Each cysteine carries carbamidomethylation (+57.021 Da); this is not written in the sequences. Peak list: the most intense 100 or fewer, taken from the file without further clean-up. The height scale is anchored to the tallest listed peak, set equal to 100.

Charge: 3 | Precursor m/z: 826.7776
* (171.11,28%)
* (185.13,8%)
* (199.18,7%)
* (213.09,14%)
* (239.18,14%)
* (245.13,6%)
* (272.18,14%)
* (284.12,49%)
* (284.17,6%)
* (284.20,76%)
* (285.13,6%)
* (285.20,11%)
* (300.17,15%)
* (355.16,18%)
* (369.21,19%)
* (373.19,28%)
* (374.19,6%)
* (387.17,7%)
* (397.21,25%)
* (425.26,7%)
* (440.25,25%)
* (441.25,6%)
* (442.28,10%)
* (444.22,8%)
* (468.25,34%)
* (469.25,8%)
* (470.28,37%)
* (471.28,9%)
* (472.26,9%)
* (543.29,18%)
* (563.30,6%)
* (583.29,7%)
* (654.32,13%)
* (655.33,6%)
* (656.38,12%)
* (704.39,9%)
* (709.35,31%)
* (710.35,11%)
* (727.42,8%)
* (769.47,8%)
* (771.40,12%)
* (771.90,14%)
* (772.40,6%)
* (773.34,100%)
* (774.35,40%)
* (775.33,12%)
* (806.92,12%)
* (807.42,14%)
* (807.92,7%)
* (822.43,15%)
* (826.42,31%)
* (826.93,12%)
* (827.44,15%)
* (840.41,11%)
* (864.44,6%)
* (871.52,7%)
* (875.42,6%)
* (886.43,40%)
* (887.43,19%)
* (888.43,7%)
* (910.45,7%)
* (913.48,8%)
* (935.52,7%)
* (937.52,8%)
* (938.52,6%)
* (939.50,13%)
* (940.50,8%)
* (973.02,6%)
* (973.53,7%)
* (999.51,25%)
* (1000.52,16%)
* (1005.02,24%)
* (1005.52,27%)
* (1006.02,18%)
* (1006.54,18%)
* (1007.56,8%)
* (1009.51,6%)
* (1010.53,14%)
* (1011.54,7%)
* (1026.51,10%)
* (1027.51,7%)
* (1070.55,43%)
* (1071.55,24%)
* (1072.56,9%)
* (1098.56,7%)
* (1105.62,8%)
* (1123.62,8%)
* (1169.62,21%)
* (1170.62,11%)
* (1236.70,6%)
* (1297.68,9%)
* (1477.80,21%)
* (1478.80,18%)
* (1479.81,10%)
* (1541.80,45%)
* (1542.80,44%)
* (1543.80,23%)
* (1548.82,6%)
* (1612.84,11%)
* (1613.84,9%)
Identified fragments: 773.34 y6, 284.20 b3, 284.12 internal-PDA, 1541.80 y13, 1542.80 y13 13C, 1070.55 y9, 774.35 y6 13C, 886.43 y7, 470.28 b4, 468.25 internal-PDAIA, 709.35 y6-CH4SO, 373.19 internal-PFQ, 171.11 b2, 1005.52 y18++ 13C, 397.21 y3-H2O, 999.51 y8, 1071.55 y9 13C, 1005.02 y18++, 1543.80 y13 13C2, 1477.80 y13-CH4SO, 1169.62 y10, 887.43 y7 13C, 543.29 internal-PFQVA, 1478.80 y13-CH4SO 13C, 1006.54 y9-CH4SO, 1006.02 y18++ 13C2, 1000.52 y8 13C, 300.17 internal-IW, 822.43 y7-CH4SO, 272.18 internal-IW-CO, 213.09 internal-PD, 807.42 y14++ 13C, 771.90 y13++ 13C, 771.40 y13++, 656.38 internal-PFQVAI, 806.92 y14++, 1612.84 y14, 285.20 b3 13C, 710.35 y6-CH4SO 13C, 1170.62 y10 13C, 442.28 a4, 1479.81 y13-CH4SO 13C2, 472.26 internal-PFQV, 1613.84 y14 13C, 471.28 b4 13C, 1072.56 y9 13C2, 1297.68 y11, 937.52 b9, 469.25 internal-PDAIA 13C, 185.13 internal-AI, 1007.56 y9-CH4SO 13C, 1105.62 y10-CH4SO, 387.17 y6++, 935.52 y8-CH4SO, 973.53 y18-CH4SO++ 13C, 807.92 y14++ 13C2, 888.43 y7 13C2, 772.40 y13++ 13C2, 973.02 y18-CH4SO++, 284.17 y2, 1548.82 y14-CH4SO, 938.52 b9 13C, 374.19 internal-PFQ 13C, 285.13 internal-PDA 13C, 245.13 internal-PF
Proposed sequence: GIIWPDAIAPFQVAILPM(+15.99)NMHK
Conf.: 85%
Close rivals: GIIWPDAIAPFQVAILPMNM(+15.99)HK (confidence 10%)
Too few site-determining ions to place the modification firmly.
Mods: oxidation on M18
Elemental formula: C116H180N28O28S2
Calculated mass: 2477.2963 Da
Error: +5.9 ppm
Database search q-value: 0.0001
Protein's organism: Photorhabdus laumondii

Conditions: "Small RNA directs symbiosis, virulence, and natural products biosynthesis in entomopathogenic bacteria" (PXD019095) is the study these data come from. Derived from Photorhabdus laumondii. Proteins were digested with trypsin. Instrument = Q Exactive.